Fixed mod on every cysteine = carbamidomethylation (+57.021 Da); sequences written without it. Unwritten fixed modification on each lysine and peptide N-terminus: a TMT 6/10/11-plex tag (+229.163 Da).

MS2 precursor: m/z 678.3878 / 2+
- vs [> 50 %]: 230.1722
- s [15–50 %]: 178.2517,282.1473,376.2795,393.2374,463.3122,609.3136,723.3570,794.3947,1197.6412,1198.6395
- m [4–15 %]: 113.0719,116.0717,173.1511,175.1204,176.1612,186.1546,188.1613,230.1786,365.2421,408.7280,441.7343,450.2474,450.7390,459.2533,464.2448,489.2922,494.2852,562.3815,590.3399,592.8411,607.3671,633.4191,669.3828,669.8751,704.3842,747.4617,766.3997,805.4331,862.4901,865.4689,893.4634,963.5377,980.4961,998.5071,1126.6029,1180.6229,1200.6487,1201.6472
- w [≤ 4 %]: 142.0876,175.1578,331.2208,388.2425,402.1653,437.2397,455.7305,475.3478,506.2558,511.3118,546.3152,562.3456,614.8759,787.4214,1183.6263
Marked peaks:
376.28,y1 +K
463.31,y2 +S
562.38,y3 +V
633.42,y4 +A
747.46,y5 +N
862.49,y6 +D
963.54,y7 +T
393.24,b1 +Y
494.29,b2 +T
609.31,b3 +D
723.36,b4 +N
794.39,b5 +A
893.46,b6 +V
980.50,b7 +S
365.24,a1
766.40,a5
865.47,a6
669.38,parent-H2O++
669.88,parent-NH3++
402.17,int(TDNA)
230.17,whole tag
Likeliest peptide: YTDNAVSK - 99%
Mods: only the fixed ones | Calculated mass: 1354.7498 Da | Backbone bonds with an ion: 7 of 7 | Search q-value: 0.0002 | Observed mass: 1354.761 Da | Residues whose order the peaks leave open: none

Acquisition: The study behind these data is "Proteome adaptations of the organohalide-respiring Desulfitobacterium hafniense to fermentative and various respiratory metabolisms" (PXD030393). The biological source of the sample is Desulfitobacterium hafniense DCB-2. For digestion, trypsin was used. The mass spectrometer used was Orbitrap Fusion Lumos, with HCD as the fragmentation method.